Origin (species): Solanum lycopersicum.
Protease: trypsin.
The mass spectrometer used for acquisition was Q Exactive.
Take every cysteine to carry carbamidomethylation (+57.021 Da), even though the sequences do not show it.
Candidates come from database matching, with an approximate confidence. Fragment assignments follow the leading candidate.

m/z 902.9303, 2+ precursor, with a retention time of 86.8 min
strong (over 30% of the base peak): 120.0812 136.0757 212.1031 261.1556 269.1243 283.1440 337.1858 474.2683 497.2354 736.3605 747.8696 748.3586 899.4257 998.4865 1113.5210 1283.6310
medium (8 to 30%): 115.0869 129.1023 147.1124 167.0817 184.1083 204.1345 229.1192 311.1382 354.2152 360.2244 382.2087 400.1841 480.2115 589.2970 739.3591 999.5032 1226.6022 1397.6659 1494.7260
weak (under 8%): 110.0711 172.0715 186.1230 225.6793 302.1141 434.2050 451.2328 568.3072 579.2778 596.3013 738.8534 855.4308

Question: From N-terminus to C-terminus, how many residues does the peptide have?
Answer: The peptide is 16 residues long.

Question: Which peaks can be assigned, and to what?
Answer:
1113.5210 y10
899.4257 y8
136.0757 imm Y
283.1440 a2
269.1243 int(PNG)
261.1556 y3
736.3605 y7
120.0812 imm F
1283.6310 y12
212.1031 int(PN)
998.4865 y9
497.2354 int(PNGID)
474.2683 y5
747.8696 y14²⁺
1397.6659 y13
382.2087 int(PNGI)
589.2970 y6
1494.7260 y14
360.2244 y4
204.1345 y2
311.1382 b2
184.1083 int(PN-CO)
129.1023 y1-H2O
147.1124 y1
739.3591 y14-NH3²⁺
400.1841 int(NGID)
229.1192 int(ID)
1226.6022 y11
186.1230 y2-H2O
596.3013 int(PNGIDV)
172.0715 int(NG)
738.8534 y14-H2O²⁺

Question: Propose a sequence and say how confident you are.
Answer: YFPNGIDVYFDNVGGK (confidence 99%)